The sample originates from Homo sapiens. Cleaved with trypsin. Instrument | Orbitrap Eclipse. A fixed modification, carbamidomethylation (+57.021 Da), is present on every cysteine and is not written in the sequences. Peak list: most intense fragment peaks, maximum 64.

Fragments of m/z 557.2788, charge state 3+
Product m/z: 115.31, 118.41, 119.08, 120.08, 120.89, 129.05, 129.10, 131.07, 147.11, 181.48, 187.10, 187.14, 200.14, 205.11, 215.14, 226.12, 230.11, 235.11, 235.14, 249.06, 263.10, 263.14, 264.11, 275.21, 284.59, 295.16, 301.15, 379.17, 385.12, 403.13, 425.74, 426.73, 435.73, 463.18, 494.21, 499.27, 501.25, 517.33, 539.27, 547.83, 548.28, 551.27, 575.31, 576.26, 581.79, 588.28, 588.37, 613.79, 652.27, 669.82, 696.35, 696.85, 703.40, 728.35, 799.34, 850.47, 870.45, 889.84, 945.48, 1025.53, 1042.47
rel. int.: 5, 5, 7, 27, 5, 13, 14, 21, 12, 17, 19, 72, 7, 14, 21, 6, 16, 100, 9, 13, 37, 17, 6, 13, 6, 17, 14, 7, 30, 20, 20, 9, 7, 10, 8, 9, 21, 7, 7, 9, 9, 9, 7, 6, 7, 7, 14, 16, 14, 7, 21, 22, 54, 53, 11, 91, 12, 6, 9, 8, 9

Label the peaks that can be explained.
120.08: immonium F; 187.14: a2; 215.14: b2; 301.15: internal-TQA; 379.17: y3; 494.21: y4; 551.27: precursor-H2O+++; 581.79: y11-CH4SO++; 613.79: y11++; 652.27: y6; 728.35: y13++; 799.34: y7; 1042.47: y9

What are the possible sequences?
TLTQAIDKFSADGM(ox)R (confidence 99%)

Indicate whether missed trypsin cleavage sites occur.
Missed after K8; count 1.

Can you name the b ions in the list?
b2.

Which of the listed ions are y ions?
y3, y4, y6, y7, y9, y11 and y13.